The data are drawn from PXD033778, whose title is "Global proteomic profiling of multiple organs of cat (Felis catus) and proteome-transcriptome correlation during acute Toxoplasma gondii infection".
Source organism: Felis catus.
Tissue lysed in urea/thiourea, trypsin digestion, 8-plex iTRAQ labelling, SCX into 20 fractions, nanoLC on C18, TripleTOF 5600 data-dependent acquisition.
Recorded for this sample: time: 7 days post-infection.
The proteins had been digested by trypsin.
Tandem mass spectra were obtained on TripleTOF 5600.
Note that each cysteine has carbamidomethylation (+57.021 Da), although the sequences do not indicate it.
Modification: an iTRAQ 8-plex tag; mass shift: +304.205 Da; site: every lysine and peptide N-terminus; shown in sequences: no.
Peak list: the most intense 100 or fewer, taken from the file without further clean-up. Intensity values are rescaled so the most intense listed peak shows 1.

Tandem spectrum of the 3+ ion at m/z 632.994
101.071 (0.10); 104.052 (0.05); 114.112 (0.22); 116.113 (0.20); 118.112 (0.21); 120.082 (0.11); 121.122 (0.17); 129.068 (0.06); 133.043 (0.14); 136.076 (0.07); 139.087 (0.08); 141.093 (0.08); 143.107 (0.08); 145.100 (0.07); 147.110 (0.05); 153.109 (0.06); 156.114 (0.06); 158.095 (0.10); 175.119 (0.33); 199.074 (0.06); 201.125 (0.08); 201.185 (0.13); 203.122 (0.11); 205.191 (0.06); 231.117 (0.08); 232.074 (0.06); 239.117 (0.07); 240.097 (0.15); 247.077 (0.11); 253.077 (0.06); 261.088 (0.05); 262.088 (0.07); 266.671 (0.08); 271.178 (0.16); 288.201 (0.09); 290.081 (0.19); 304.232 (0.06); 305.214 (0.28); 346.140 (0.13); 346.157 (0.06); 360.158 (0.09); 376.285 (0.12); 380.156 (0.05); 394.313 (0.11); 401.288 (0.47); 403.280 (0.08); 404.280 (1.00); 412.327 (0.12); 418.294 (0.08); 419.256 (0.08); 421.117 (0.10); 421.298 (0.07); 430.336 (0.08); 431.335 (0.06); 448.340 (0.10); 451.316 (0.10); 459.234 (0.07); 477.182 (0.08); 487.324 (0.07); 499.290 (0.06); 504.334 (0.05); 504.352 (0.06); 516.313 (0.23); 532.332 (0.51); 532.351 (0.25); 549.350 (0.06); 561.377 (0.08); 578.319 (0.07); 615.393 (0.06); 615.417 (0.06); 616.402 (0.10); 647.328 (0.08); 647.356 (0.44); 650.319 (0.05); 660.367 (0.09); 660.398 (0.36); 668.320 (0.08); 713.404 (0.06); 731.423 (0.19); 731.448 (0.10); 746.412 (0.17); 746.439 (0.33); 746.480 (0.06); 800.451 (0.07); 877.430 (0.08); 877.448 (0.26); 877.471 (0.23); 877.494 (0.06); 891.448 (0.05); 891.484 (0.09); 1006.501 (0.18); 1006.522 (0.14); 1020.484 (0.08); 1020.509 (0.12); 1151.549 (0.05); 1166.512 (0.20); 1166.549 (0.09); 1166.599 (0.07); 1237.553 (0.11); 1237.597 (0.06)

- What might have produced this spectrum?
  VQQACEMVMDILR
Confidence: 0.99

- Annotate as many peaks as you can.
  404.280 is b1; 532.332 is b2; 401.288 is y3; 647.356 is y5; 660.398 is b3; 175.119 is y1; 305.214 is tag ion; 516.313 is y4; 877.471 is y7; 114.112 is reporter; 118.112 is reporter; 116.113 is reporter; 290.081 is CE internal; 731.423 is b4; 1006.501 is y8; 121.122 is reporter; 746.412 is y6; 271.178 is y2-NH3; 133.043 is immonium C(cam); 346.140 is VMD internal; 376.285 is a1; 1020.509 is b6; 247.077 is MD internal; 203.122 is MV-CO internal; 1237.553 is y10; 101.071 is immonium Q; 158.095 is y1-NH3; 421.117 is CEM internal; 360.158 is EMV internal; 1166.549 is y9; 288.201 is y2; 231.117 is MV internal; 477.182 is MVMD internal; 504.352 is a2; 499.290 is y4-NH3; 232.074 is AC internal; 1151.549 is b7; 104.052 is immonium M; 261.088 is EM internal; 891.448 is b5

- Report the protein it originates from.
  K Homology domain-containing protein (KHSRP, A0ABI8ASL3), residues 295 to 307.

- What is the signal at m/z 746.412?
  For m/z 746.412, the assignment is y6: the last 6 residues (VMDILR), charge 1+.